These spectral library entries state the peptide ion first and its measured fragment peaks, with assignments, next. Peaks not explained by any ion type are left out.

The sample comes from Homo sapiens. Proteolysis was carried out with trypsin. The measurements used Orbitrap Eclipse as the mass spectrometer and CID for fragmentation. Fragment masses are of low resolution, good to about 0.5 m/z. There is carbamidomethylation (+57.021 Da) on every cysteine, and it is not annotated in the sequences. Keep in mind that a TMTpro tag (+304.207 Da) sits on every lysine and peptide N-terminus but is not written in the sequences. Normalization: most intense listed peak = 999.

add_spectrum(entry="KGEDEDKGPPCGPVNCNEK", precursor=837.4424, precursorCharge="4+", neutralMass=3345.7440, peakList={451.35: (315, "y1"), 519.85: (323, "b4++"), 580.39: (142, "y2"), 611.53: (101, "y8++"), 623.91: (166, "b9+++"), 642.01: (380, "b6++"), 694.50: (196, "y3"), 709.47: (320, "a1 or b11+++"), 728.52: (383, "b12+++"), 779.68: (80, "y11-H2O++"), 788.66: (336, "y11++"), 793.83: (892, "b14+++"), 817.06: (122, "y12++"), 854.50: (203, "y4"), 855.39: (80, "y4 13C"), 858.21: (126, "b7++"), 886.63: (329, "b8++"), 923.46: (303, "b3 or b17+++"), 935.00: (99, "b9++"), 966.45: (281, "b18+++"), 968.50: (295, "y5"), 969.54: (127, "y5 13C"), 1063.89: (999, "b11++"), 1067.55: (110, "y6"), 1092.23: (226, "b12++"), 1155.31: (162, "y15++"), 1190.29: (288, "b14++")})
Est. probability: 0.99

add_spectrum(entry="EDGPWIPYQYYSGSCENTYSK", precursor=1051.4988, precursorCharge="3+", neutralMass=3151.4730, peakList={451.36: (80, "y1"), 538.37: (227, "y2"), 539.37: (72, "y2 13C"), 701.42: (139, "y3"), 702.46: (56, "y3 13C"), 719.06: (71, "y10++"), 777.61: (108, "b10++"), 800.59: (46, "y11++"), 802.43: (86, "y4"), 803.47: (36, "y4 13C"), 859.13: (43, "b11++"), 889.47: (81, "b5"), 890.49: (49, "b5 13C"), 916.54: (82, "y5"), 917.51: (36, "y5 13C"), 946.28: (88, "y13++"), 1002.55: (999, "b6"), 1003.52: (662, "b6 13C"), 1028.53: (35, "y6-NH3"), 1067.31: (134, "y15-H2O++ or y15-NH3++"), 1076.32: (707, "y15++"), 1133.00: (84, "y16++"), 1205.60: (44, "y7"), 1262.66: (41, "b8"), 1349.57: (51, "y9"), 1390.68: (53, "b9"), 1391.69: (46, "b9 13C"), 1436.68: (52, "y10"), 1437.66: (50, "y10 13C"), 1553.74: (35, "b10")})
Est. probability: 0.99